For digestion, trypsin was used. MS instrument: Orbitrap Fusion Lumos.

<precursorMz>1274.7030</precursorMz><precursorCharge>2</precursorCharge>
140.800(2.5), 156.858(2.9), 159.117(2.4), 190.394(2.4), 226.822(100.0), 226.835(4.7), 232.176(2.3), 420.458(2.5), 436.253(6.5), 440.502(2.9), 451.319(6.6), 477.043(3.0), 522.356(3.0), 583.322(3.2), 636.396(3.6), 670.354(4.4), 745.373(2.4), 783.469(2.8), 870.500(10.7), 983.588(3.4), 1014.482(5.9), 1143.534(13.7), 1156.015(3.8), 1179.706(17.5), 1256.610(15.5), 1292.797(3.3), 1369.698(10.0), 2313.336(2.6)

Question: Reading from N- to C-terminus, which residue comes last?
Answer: That is lysine (K).

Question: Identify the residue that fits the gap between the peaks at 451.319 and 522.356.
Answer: The interval measures 71.037 and matches alanine (A), residue mass 71.037.

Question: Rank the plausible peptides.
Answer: [+304.2071]-MFSNTEELLPVISFNAK[+304.2071]
Posterior probability: 0.99

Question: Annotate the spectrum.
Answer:
436.253: b1
451.319: y1
522.356: y2
583.322: b2
636.396: y3
670.354: b3
783.469: y4
870.500: y5
983.588: y6
1014.482: b6
1143.534: b7
1179.706: y8
1256.610: b8
1292.797: y9
1369.698: b9